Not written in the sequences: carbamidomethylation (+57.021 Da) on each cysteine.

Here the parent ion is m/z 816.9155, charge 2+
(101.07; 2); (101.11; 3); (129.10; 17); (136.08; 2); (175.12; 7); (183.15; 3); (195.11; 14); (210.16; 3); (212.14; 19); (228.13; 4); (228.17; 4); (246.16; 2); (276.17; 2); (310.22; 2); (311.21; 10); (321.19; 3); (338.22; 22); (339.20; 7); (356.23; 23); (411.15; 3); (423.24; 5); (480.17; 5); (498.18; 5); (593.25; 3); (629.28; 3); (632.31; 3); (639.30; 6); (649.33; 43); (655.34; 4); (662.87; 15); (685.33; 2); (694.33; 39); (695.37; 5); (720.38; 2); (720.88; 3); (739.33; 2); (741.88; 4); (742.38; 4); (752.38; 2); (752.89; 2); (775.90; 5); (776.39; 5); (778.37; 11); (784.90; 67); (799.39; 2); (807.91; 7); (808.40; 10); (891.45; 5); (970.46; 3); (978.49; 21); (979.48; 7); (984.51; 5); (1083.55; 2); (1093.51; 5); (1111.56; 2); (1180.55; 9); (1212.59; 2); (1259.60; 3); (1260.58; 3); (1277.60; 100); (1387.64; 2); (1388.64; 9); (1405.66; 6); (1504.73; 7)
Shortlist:
1) KVQPSDSLEPEFTR | 0.99
Molecular formula: C71H113N19O25
Error: +0.6 ppm
Backbone bonds with an ion: 12 of 13
Measured neutral mass: 1631.816 Da
Order not fixed by the main ion series: P10-E11
Labelled peaks: 175.12 is y1, 276.17 is y2, 423.24 is y3, 649.33 is y5, 778.37 is y6, 891.45 is y7, 978.49 is y8, 1093.51 is y9, 1180.55 is y10, 1277.60 is y11, 639.30 is y11++, 1405.66 is y12, 1504.73 is y13, 228.17 is b2, 356.23 is b3, 655.34 is b6, 984.51 is b9, 632.31 is y5-NH3, 1259.60 is y11-H2O, 1260.58 is y11-NH3, 1387.64 is y12-H2O, 1388.64 is y12-NH3, 694.33 is y12-H2O++, 210.16 is b2-H2O, 338.22 is b3-H2O, 339.20 is b3-NH3, 101.11 is a1, 807.91 is precursor-H2O++, 808.40 is precursor-NH3++, 228.13 is VQ internal, 629.28 is PSDSLE internal, 101.07 is imm. Q

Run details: Recorded for this sample: run type: standard. Tandem mass spectra were obtained by HCD. The peptides are synthetic standards.